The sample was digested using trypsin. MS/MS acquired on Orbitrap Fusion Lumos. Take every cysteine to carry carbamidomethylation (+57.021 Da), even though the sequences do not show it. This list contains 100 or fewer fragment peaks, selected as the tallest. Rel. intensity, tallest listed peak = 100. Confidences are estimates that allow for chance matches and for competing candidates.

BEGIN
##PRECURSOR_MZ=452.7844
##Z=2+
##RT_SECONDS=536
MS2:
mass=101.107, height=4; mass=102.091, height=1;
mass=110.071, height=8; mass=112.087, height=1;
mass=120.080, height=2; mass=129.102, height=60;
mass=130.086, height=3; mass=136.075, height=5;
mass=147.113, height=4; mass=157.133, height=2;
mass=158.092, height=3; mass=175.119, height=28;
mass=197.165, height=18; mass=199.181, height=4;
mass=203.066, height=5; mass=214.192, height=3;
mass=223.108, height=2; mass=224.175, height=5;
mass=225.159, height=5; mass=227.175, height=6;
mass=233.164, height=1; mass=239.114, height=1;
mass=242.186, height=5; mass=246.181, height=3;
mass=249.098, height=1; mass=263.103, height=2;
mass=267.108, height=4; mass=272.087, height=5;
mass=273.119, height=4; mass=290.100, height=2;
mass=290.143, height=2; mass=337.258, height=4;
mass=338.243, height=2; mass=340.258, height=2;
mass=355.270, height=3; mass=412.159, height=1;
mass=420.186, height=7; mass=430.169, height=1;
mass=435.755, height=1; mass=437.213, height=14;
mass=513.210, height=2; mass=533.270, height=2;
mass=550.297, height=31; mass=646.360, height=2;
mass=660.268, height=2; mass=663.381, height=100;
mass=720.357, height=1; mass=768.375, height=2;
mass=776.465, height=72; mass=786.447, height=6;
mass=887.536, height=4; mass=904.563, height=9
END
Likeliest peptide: KLLLFDR
Match confidence: very high, 99%
PTMs: none
Chemical formula: C43H73N11O10
Precursor error: +0.1 ppm
Bond coverage: 6 of 6
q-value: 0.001
What each peak is: y1 (175.119) | y2 (290.143) | y3 (437.213) | y4 (550.297) | y5 (663.381) | y6 (776.465) | b2 (242.186) | b3 (355.270) | y1-NH3 (158.092) | y2-NH3 (273.119) | y3-NH3 (420.186) | y4-NH3 (533.270) | y5-NH3 (646.360) | b2-H2O (224.175) | b2-NH3 (225.159) | b3-H2O (337.258) | b3-NH3 (338.243) | a1 (101.107) | a2 (214.192) | p (904.563) | int(LL-CO) (199.181) | int(LL) (227.175) | int(FD) (263.103) | int(LLL) (340.258) | imm. R-NH3 (112.087) | imm. F (120.080)